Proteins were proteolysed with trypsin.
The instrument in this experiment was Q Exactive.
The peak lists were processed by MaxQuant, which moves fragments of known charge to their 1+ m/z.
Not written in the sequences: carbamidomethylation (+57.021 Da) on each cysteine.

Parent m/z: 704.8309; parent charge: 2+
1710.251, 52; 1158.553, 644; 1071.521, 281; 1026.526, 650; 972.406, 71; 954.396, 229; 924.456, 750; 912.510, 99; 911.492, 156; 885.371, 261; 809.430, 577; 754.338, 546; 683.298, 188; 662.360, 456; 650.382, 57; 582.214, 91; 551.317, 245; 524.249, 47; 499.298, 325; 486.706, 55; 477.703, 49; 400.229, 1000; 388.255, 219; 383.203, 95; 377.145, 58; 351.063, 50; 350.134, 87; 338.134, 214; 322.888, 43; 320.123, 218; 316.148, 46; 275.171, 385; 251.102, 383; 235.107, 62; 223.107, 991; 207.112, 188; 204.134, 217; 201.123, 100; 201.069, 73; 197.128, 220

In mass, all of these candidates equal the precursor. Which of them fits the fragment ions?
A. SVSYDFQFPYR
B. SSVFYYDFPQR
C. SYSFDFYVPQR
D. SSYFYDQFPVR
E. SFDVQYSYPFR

(C)

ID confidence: 99%
Ion assignments: 197.128 (VP internal) | 207.112 (SF-CO internal) | 223.107 (a2) | 235.107 (SF internal) | 251.102 (b2) | 320.123 (b3-H2O) | 338.134 (b3) | 350.134 (SFD internal) | 383.203 (y3-NH3) | 400.229 (y3) | 499.298 (y4) | 582.214 (b5-H2O) | 662.360 (y5) | 809.430 (y6) | 924.456 (y7) | 1071.521 (y8) | 1158.553 (y9)